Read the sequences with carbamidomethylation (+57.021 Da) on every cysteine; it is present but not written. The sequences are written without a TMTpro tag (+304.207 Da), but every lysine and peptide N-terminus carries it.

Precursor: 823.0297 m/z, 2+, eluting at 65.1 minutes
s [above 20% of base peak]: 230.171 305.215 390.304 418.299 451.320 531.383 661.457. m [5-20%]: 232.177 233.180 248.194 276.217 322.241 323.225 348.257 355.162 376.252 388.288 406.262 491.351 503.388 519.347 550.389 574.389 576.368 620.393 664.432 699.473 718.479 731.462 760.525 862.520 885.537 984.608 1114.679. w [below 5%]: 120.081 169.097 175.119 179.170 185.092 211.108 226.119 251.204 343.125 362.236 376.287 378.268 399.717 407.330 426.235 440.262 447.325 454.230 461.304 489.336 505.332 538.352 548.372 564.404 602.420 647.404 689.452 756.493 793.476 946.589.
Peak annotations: 169.097: int. PA; 226.119: int. PAG; 305.215: whole tag; 355.162: int. PAGE; 390.304: a1; 418.299: b1; 451.320: y1; 454.230: int. PAGEV; 503.388: a2; 531.383: b2; 564.404: y2; 661.457: y3; 699.473: b4; 756.493: b5; 760.525: y4; 885.537: b6; 946.589: y6; 984.608: b7; 1114.679: y8
First choice: ILPAGEVPLK
Reliability: 0.99
Modifications: only the fixed ones | Chemical formula: C65[13C]14H135N13[15N]4O19 | Theoretical neutral mass: 1644.0471 Da | Matched intensity: 63% | Backbone bonds with an ion: 8 of 9 | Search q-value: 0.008 | Observed mass: 1644.045 Da | Residues whose order the peaks leave open: P3-A4

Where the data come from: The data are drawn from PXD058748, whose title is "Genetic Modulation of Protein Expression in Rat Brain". Taxonomy: Rattus norvegicus. Recorded for this sample: material: whole brain. Cleavage enzyme: trypsin. Acquisition: HCD on Orbitrap Fusion.